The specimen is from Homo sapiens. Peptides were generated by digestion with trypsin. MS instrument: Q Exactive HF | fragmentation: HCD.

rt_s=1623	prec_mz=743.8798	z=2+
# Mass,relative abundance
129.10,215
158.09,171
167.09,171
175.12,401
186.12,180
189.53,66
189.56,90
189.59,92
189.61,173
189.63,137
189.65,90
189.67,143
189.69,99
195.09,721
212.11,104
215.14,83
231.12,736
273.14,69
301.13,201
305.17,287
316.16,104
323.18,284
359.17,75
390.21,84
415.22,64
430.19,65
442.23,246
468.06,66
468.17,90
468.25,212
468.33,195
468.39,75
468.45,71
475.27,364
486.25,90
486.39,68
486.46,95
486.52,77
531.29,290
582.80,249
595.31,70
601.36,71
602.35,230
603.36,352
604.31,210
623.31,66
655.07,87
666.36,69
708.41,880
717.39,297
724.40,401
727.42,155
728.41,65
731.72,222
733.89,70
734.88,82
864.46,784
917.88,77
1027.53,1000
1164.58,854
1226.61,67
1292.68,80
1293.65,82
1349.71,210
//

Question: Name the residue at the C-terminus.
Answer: R, that is, arginine.

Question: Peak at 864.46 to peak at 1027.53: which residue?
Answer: The residue mass of tyrosine (Y) is 163.06, which matches the gap of 163.07.

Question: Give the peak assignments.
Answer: 158.09 (y1-NH3), 167.09 (a2), 175.12 (y1), 186.12 (int. GK), 195.09 (b2), 273.14 (int. HY-CO), 301.13 (int. HY), 305.17 (b3-H2O), 323.18 (b3), 359.17 (y3-NH3), 442.23 (b7++), 475.27 (y4), 486.25 (int. GKHY), 582.80 (y9++), 595.31 (a5), 604.31 (y5), 623.31 (b5), 666.36 (y11-H2O++), 717.39 (y6), 734.88 (parent-H2O++), 864.46 (y7), 1027.53 (y8), 1164.58 (y9), 1292.68 (y10), 1349.71 (y11)

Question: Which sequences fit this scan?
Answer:
#1 HGKHYFIEVNSR | almost certain

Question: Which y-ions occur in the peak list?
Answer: y1, y4, y5, y6, y7, y8, y9, y10 and y11.